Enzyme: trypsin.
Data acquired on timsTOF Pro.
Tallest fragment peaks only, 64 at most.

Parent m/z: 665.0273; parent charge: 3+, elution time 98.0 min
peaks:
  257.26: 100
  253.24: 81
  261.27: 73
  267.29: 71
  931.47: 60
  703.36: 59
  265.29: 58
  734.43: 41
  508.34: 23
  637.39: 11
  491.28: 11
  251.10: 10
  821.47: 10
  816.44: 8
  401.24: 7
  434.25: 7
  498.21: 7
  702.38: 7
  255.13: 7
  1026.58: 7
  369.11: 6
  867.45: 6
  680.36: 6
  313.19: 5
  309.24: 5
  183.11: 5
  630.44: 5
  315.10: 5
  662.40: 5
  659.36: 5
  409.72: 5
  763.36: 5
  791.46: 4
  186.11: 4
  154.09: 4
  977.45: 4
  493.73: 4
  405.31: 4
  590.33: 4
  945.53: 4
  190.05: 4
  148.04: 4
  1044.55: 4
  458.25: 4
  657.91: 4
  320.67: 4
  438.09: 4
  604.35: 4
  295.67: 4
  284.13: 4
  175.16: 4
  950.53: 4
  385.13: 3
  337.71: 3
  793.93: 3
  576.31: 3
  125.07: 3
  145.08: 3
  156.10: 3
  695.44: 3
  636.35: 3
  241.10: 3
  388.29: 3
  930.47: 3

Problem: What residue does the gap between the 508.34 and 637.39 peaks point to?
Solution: Measured gap 129.05 versus residue mass 129.04: a match to glutamate (E).

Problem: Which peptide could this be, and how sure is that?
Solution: {"(tmtpro)-EGPDIDLQSPEGK(tmtpro)": 0.99}

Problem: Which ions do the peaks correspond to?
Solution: 508.34 y2; 637.39 y3; 734.43 y4; 821.47 y5; 434.25 b1; 491.28 b2; 703.36 b4; 816.44 b5; 931.47 b6; 1044.55 b7; 659.36 precursor-17^3

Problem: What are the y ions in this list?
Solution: y2, y3, y4 and y5.

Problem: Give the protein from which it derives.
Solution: Neuroblast differentiation-associated protein AHNAK isoform X20 (Ahnak, A0A9J7GVT0), residues 4898 to 4910; it is shared, with other genes numbering 1.